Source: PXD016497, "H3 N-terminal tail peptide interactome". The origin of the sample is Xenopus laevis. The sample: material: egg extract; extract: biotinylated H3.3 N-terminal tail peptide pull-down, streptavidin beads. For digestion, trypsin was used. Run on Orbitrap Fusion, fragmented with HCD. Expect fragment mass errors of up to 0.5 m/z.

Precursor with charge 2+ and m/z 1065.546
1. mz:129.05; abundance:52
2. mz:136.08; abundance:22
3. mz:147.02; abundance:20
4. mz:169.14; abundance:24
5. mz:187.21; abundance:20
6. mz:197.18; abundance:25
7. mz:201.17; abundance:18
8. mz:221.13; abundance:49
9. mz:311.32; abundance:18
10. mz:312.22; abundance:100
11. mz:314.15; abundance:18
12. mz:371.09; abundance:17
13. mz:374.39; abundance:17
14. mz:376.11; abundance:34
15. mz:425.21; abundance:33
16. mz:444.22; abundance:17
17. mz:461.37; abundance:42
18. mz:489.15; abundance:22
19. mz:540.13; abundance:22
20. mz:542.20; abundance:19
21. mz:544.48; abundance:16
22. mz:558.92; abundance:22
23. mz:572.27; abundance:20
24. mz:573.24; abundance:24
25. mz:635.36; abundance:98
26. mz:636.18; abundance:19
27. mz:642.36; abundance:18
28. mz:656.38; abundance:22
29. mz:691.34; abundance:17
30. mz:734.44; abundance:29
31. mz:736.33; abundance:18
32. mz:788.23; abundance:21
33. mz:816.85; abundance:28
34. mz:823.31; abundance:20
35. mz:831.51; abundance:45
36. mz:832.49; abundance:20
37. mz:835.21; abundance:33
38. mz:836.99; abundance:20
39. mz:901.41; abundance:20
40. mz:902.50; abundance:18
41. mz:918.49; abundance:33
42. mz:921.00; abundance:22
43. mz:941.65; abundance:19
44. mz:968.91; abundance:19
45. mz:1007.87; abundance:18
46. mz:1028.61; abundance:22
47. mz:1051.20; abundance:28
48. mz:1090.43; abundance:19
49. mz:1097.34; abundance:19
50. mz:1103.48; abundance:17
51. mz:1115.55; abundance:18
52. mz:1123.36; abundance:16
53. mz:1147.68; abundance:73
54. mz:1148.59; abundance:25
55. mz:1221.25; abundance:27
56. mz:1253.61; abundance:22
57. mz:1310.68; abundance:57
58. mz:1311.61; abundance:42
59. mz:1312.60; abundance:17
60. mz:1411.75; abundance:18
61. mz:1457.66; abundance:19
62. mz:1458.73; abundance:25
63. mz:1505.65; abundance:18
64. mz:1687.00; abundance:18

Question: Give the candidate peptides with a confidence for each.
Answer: TFPVDIFYTQSPVPDYLK
Reliability: 98%

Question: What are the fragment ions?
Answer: 129.05 (y1-H2O) | 136.08 (imm(Y)) | 147.02 (y1) | 221.13 (a2) | 542.20 (b5-H2O) | 635.36 (y5) | 636.18 (y5 13C) | 734.44 (y6) | 831.51 (y7) | 832.49 (y7 13C) | 901.41 (y8-NH3) | 918.49 (y8) | 941.65 (y16 2+) | 1028.61 (y9-H2O) | 1147.68 (y10) | 1148.59 (y10 13C) | 1310.68 (y11) | 1311.61 (y11 13C) | 1457.66 (y12)

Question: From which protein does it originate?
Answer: Probable ATP-dependent RNA helicase DHX35 (dhx35.S, A0A974BTL4), residues 237 to 254.

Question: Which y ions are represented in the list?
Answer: y1, y5, y6, y7, y8, y10, y11, y12 and y16.

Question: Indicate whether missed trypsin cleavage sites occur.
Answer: Missed sites: 0.

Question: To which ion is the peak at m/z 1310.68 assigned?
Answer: Ion: y11. m/z: 1310.68. Corresponds to the last 11 residues (YTQSPVPDYLK), charge 1+.